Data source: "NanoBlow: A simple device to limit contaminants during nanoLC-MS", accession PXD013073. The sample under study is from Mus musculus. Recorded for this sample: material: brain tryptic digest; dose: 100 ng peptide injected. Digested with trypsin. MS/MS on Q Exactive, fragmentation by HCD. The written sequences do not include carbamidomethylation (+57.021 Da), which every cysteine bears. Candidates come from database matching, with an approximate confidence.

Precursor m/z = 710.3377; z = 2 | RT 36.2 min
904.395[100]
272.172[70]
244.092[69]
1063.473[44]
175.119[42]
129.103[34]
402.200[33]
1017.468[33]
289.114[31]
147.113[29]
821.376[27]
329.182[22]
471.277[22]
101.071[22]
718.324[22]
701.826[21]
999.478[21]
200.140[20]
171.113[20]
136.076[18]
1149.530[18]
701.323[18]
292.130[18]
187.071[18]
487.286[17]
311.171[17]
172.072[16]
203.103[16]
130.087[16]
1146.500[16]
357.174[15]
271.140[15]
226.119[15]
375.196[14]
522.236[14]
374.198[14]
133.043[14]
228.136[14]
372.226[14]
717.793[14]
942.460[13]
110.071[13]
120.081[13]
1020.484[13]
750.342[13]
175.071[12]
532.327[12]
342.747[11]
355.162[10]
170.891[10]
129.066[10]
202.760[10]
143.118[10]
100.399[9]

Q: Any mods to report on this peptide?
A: Yes, the peptide carries oxidation on M11.

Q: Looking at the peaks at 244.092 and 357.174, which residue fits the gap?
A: The gap equals 113.082 and corresponds to leucine or isoleucine (L/I), which has a residue mass of 113.084.

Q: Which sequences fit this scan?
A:
#1 ADGLGGQADLM[+15.9949]AER: 99%

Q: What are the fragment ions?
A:
- 101.07: Imm-Q
- 175.12: y1
- 187.07: b2
- 228.14: internal GLG
- 244.09: b3
- 329.18: a4
- 357.17: b4
- 375.20: y3
- 522.24: y4
- 701.32: precursor-H2O(2+)
- 701.83: precursor-NH3(2+)
- 750.34: y6
- 821.38: y7
- 942.46: y9-CH4SO
- 999.48: y10-CH4SO
- 1063.47: y10

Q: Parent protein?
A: Synaptic vesicle glycoprotein 2B (Sv2b, Q8BG39), residues 71 to 84.

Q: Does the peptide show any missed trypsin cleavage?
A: It has none.

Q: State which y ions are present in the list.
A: y1, y3, y4, y6, y7 and y10.

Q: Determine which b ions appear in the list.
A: b2, b3 and b4.